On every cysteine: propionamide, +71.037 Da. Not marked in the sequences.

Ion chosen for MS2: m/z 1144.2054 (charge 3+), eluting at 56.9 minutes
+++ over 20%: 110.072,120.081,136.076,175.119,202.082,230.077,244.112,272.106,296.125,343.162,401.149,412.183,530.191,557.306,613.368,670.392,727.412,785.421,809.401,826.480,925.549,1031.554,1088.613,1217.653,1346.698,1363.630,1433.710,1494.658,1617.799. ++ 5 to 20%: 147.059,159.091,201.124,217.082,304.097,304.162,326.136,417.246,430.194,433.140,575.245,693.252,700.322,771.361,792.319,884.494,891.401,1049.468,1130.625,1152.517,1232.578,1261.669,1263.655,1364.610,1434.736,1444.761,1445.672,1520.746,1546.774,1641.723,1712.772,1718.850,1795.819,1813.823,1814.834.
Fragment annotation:
- y1, 175.119
- y2, 304.162
- y3, 417.246
- y5, 613.368
- y6, 727.412
- y7, 826.480
- y8, 925.549
- y9, 1088.613
- y10, 1217.653
- y11, 1346.698
- y12, 1520.746
- y13, 1617.799
- y13++, 809.401
- y14, 1718.850
- b2, 230.077
- b3, 343.162
- b4, 430.194
- b11, 1232.578
- b13, 1494.658
- b14, 1641.723
- b15, 1712.772
- b16, 1813.823
- b3-NH3, 326.136
- b4-H2O, 412.183
- b5-H2O, 575.245
- a2, 202.082
- int. LS, 201.124
- int. PC-CO, 244.112
- int. PC, 272.106
- int. CE, 304.097
- int. PCE, 401.149
- int. CEE, 433.140
- int. PCEE, 530.191
- int. PCEEY, 693.252
- Imm-H, 110.072
- Imm-F, 120.081
- Imm-Y, 136.076
- b16 iso1, 1814.834
What it could be: {"NDLSYAGNFLHMMFATPCEEYVVNPVLER": "99%"}
Theoretical neutral mass: 3429.5832 Da
Precursor error: +3.3 ppm
Intensity explained: 75%
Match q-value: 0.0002
Probable second peptide in the scan: SEGNGVYTVGITEHAQELLGDMVFVDLPEVGR [z=3] - b2 217.082, y5 557.306, y6 670.392, y7 785.421, y9 1031.554, y10 1130.625, y11 1261.669, y13 1433.710

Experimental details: Digestion was done with trypsin. MS used: Q Exactive.